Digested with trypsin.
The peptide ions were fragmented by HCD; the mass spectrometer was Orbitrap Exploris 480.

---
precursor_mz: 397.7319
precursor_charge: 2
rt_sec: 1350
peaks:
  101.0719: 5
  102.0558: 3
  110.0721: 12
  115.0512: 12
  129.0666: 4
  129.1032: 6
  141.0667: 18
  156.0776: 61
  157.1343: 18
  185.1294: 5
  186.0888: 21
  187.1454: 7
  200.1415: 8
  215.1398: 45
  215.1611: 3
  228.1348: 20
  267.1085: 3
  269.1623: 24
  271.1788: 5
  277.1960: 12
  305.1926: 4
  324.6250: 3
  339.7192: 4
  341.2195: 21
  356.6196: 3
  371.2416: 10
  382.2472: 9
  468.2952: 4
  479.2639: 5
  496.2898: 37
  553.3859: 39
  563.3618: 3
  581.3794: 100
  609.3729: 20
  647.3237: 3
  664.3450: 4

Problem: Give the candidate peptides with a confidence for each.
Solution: GGALNLIH
Match probability: 0.99

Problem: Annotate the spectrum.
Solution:
* 110.0721 = imm. H
* 115.0512 = b2
* 156.0776 = y1
* 186.0888 = b3
* 269.1623 = y2
* 305.1926 = y5 2+
* 341.2195 = internal LNL
* 382.2472 = y3
* 479.2639 = y4-NH3
* 496.2898 = y4
* 609.3729 = y5

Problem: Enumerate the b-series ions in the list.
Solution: b2 and b3.